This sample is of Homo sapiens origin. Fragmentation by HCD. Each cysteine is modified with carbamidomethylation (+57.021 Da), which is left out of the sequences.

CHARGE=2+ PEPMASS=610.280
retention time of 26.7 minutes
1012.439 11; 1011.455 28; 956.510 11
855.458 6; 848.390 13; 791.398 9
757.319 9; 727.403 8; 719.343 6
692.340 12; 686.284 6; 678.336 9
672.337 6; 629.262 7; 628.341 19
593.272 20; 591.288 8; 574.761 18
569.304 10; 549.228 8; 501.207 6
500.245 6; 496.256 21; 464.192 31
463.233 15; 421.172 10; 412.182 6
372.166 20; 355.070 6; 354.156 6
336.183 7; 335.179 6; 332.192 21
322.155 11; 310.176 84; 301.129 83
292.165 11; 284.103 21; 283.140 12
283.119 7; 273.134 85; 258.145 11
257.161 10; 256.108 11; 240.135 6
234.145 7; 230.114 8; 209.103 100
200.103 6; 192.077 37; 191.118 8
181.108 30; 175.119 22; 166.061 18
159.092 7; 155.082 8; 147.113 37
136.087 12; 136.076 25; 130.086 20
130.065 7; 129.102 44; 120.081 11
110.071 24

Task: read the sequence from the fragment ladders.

At charge 2+, a precursor m/z of 610.280 gives a neutral mass of 1218.545 Da.

From the C-terminus, the y series, with water plus one proton (19.018) as its origin:
y1 147.113: +128.095 = K
y3 332.192: +185.079 = maybe A + N, or G + Q; order not shown
y4 463.233: +131.041 = M
y5 591.288: +128.055 = Q
y6 719.343: +128.055 = Q
y7 848.390: +129.047 = E
y8 1011.455: +163.065 = Y
The whole peptide (MH+) lies 208.10 above the last y ion, matching maybe A + H; order not shown

For the b series, read from the N-terminus and start from a proton (1.007):
b2 209.103: +208.096 = maybe A + H; order not shown
b3 372.166: +163.063 = Y
b4 501.207: +129.041 = E
b5 629.262: +128.055 = Q
b6 757.319: +128.057 = Q

That gives [gap 208.096]YEQQM[gap 185.079]K; these steps do not settle the rest.

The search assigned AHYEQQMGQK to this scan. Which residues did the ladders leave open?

- AH: calculated 208.096, observed 208.096
- GQ: calculated 185.080, observed 185.079
Whole peptide: calculated 1218.545 Da, measured 1218.545.

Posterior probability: 99%
Labelled peaks: 147.113 -> y1, 332.192 -> y3, 463.233 -> y4, 591.288 -> y5, 719.343 -> y6, 848.390 -> y7, 1011.455 -> y8, 574.761 -> y9²⁺, 209.103 -> b2, 372.166 -> b3, 501.207 -> b4, 629.262 -> b5, 757.319 -> b6, 129.102 -> y1-H2O, 130.086 -> y1-NH3, 257.161 -> y2-H2O, 258.145 -> y2-NH3, 354.156 -> b3-H2O, 464.192 -> b8-H2O²⁺, 181.108 -> a2, 421.172 -> YEQ internal, 549.228 -> YEQQ internal, 110.071 -> Imm-H, 136.076 -> Imm-Y